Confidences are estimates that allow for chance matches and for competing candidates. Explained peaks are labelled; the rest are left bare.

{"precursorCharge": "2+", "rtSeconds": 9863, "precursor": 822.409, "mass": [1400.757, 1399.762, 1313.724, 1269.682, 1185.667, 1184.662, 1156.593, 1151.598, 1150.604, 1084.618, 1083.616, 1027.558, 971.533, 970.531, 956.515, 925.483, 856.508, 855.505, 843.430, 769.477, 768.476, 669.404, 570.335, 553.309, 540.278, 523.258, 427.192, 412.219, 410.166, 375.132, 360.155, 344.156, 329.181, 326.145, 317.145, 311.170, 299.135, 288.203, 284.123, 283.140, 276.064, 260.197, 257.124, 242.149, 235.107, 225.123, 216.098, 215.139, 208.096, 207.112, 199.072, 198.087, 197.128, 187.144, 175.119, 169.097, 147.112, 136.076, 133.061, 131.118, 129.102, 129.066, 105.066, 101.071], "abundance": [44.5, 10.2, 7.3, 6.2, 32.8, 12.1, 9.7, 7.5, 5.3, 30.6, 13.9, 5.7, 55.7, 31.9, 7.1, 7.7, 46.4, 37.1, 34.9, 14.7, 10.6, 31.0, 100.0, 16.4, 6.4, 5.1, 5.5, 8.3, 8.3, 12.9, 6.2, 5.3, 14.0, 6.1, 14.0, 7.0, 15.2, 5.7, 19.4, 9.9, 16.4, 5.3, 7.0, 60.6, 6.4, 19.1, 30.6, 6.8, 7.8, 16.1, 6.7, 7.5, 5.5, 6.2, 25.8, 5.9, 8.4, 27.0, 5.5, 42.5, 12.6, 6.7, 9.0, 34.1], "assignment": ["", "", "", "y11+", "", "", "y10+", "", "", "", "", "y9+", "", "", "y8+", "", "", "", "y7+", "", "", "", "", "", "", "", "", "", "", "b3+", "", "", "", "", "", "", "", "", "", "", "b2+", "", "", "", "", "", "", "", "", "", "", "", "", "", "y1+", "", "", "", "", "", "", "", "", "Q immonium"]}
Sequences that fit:
* DC(cam)VIEALPVNTEQR - 0.90
PTMs: carbamidomethylation on C2
Chemical formula: C68H114N20O25S
Explained intensity: 14%
Cleavages seen: 7 of 13
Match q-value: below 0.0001
Neutral mass: 1642.803 Da
Stretches of unproven order: D1-C2, P8-Q13
Likely interfering peptide: IQSQTLDSVVPANLR (2+, m/z 820.95): 242.149: b2+, 288.203: y2+, 329.181: b3+, 570.335: y5+, 669.404: y6+, 768.476: y7+, 855.505: y8+, 970.531: y9+, 1083.616: y10+, 1184.662: y11+

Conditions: The sample analysed here came from Bordetella bronchiseptica. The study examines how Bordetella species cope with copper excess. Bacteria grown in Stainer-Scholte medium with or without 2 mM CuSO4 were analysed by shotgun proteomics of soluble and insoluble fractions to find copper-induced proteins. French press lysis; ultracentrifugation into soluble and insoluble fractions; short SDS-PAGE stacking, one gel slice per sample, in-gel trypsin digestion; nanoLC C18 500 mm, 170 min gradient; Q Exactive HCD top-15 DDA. Recorded for this sample: material: cells; medium: Stainer-Scholte medium. Peptides were generated by digestion with trypsin. MS used: Q Exactive.